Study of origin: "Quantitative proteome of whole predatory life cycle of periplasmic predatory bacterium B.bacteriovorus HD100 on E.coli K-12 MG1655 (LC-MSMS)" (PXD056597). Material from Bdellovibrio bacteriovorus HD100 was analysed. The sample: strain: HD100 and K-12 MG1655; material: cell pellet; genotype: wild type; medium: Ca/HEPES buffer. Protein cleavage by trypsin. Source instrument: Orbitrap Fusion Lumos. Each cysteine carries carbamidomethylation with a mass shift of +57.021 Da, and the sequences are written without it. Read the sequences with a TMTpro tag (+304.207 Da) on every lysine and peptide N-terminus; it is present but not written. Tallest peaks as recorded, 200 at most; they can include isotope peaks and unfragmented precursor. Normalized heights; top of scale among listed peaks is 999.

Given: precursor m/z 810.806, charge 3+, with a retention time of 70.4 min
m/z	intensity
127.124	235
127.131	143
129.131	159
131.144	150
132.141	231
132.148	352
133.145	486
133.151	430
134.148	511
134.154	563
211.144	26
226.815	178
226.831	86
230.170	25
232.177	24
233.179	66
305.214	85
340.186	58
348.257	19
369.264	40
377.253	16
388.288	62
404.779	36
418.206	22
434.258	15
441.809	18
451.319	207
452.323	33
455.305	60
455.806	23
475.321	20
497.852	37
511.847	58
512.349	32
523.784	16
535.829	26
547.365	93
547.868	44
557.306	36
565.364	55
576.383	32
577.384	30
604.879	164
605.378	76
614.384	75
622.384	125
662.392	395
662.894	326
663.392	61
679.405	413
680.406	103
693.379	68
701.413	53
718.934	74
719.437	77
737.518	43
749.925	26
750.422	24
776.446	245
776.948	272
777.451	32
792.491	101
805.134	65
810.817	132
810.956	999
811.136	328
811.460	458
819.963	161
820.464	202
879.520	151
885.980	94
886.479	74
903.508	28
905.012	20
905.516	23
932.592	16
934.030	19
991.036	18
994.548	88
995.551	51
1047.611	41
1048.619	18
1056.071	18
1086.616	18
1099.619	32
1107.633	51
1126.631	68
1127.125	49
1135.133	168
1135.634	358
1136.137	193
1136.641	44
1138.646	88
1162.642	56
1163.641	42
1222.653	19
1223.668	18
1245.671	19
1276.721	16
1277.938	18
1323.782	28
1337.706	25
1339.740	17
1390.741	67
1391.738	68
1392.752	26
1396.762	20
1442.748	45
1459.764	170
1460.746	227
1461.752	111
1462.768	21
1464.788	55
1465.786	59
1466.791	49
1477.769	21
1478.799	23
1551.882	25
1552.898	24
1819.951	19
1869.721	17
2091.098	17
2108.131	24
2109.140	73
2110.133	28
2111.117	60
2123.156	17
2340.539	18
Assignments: 127.12 reporter | 127.13 reporter | 129.13 reporter | 131.14 reporter | 132.14 reporter | 132.15 reporter | 133.15 reporter | 133.15 reporter | 134.15 reporter | 134.15 reporter | 305.21 cleaved tag | 369.26 b1++ | 404.78 b2++ | 451.32 y1 | 452.32 y1 isotope | 455.31 b3++ | 455.81 b3++ isotope | 511.85 b4++ | 512.35 b4++ isotope | 547.37 b5++ | 547.87 b5++ isotope | 565.36 y2 | 604.88 b6++ | 605.38 b6++ isotope | 622.38 y3 | 662.39 b7++ | 662.89 b7++ isotope | 663.39 b7++ 2nd isotope | 679.41 y4 | 680.41 y4 isotope | 718.93 b8++ | 719.44 b8++ isotope | 737.52 b1 | 776.45 b9++ | 776.95 b9++ isotope | 777.45 b9++ 2nd isotope | 792.49 y5 | 805.13 prec-NH3+++ | 819.96 b10++ | 820.46 b10++ isotope | 879.52 y6 | 905.01 b12++ | 905.52 b12++ isotope | 994.55 y7 | 995.55 y7 isotope | 1107.63 y8 | 1222.65 y9 | 1323.78 b7 | 1551.88 b9 | 1552.90 b9 isotope
Possible peptides:
#1 KATLADDIDSLGGNK (confidence 99%)
Molecular formula: C87[13C]21H183N21[15N]6O34 | Calculated monoisotopic mass: 2429.3947 Da | Intensity explained: 56% | Bonds covered: 14 of 14 | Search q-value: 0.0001 | Residues the ladder does not order: none